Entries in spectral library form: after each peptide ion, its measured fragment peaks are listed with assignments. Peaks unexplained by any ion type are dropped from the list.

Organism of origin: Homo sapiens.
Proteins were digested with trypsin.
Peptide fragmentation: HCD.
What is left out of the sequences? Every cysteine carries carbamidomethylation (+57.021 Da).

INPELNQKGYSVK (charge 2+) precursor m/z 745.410
129.104   24 "y1-H2O"
130.088   14 "y1-NH3"
136.077   6 "imm Y"
147.114   36 "y1"
199.109   27 "int PE-CO"
200.142   14 "a2"
211.110   27 "b2-NH3"
212.106   7 "int NP"
227.105   60 "int PE"
228.137   75 "b2"
246.184   16 "y2"
257.163   4 "int QK"
333.217   16 "y3"
340.192   26 "int PEL"
341.149   4 "int NPE"
437.209   7 "b4-NH3"
454.234   15 "b4"
496.284   6 "y4"
553.304   37 "y5"
582.297   17 "int PELNQ"
631.847   93 "y11²⁺"
681.400   28 "y6"
688.866   7 "y12²⁺"
710.389   6 "int PELNQK"
792.425   6 "y7-NH3"
809.458   8 "y7"
906.476   14 "y8-NH3"
923.504   46 "y8"
1019.567   6 "y9-NH3"
1036.589   50 "y9"
1245.667   6 "y11-NH3"
1262.688   100 "y11"
ID confidence: 99%